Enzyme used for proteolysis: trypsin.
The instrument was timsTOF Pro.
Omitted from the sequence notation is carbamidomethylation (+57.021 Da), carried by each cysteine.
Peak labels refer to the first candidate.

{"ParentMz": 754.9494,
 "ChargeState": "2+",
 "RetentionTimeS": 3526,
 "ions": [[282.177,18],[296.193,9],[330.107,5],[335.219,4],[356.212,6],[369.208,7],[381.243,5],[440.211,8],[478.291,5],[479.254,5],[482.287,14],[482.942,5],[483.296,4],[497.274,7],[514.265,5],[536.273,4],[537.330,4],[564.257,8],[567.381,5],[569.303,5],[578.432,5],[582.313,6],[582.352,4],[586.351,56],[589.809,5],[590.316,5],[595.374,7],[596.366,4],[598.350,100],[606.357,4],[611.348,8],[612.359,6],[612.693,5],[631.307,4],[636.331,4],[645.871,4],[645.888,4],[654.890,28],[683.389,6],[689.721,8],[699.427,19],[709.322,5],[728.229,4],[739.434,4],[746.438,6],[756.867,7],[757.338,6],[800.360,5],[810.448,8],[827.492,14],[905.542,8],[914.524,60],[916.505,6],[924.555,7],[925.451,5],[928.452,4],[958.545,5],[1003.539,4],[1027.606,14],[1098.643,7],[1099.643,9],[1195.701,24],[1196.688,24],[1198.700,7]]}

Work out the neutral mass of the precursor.
Evaluating 2 × (m/z − 1.00728) gives 1507.884 Da.

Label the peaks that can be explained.
y6 (586.351); y8 +QI (827.492); y9 +S (914.524); y10 +I (1027.606); y11 +A (1098.643); y12 +P (1195.701); y12^2+ (598.350); y13^2+ +L (654.890); b6 (595.374); y13-H2O^2+ (645.888); b3-H2O (296.193); b9-H2O (905.542); a6 (567.381); prec-NH3^2+ (746.438); LPA internal (282.177); PAIS internal (369.208); y11 iso1 (1099.643)

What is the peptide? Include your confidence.
VTLPAISQIPGVSVK 0.99

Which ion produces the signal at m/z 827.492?
The m/z 827.492 peak is y8, meaning the last 8 residues (QIPGVSVK), charge 1+.

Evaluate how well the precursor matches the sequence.
The computed m/z is 754.9560; the error is therefore -8.7 ppm.

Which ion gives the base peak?
m/z 598.350 corresponds to y12^2+, i.e. the last 12 residues (PAISQIPGVSVK), charge 2+.

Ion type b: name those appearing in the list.
b6.